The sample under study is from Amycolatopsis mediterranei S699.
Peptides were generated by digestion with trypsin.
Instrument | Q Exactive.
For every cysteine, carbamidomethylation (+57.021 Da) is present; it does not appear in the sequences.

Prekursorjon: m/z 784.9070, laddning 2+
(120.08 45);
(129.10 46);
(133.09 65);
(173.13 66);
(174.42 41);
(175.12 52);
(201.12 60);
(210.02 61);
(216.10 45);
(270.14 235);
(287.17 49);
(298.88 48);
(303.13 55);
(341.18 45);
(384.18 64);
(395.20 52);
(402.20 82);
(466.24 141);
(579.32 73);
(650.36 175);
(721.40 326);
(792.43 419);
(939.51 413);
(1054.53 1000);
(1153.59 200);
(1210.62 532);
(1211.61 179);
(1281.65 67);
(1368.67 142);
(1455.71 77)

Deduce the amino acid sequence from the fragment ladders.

The 2+ precursor at m/z 784.9070 corresponds to a neutral mass of 1567.799 Da.

The y series is read from the C-terminus and starts from water plus a proton (19.018):
y1 175.12: +156.10 = R
y3 395.20: +220.08 = a mass that would fit G + Y
y4 466.24: +71.04 = A
y5 579.32: +113.08 = L/I
y6 650.36: +71.04 = A
y7 721.40: +71.04 = A
y8 792.43: +71.03 = A
y9 939.51: +147.08 = F
y10 1054.53: +115.02 = D
y11 1153.59: +99.06 = V
y12 1210.62: +57.03 = G
y13 1281.65: +71.03 = A
y14 1368.67: +87.02 = S
y15 1455.71: +87.04 = S
MH+ exceeds the last y ion by 113.10, corresponding to L/I

Result: LSSAGVDFAAALA[220.08]R, incomplete where a mass is shown. Mass does not tell L from I, so L stands for either.

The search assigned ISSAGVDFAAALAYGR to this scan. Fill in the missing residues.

YG weighs 220.085, for the gap of 220.08.
The whole peptide comes to 1567.799 Da, against 1567.799 measured.

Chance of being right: 0.99
Identified fragments: 120.08 -> imm. F | 173.13 -> a2 | 175.12 -> y1 | 201.12 -> b2 | 216.10 -> SAG internal | 270.14 -> b3-H2O | 303.13 -> SSAG internal | 341.18 -> b4-H2O | 395.20 -> y3 | 466.24 -> y4 | 579.32 -> y5 | 650.36 -> y6 | 721.40 -> y7 | 792.43 -> y8 | 939.51 -> y9 | 1054.53 -> y10 | 1153.59 -> y11 | 1210.62 -> y12 | 1281.65 -> y13 | 1368.67 -> y14 | 1455.71 -> y15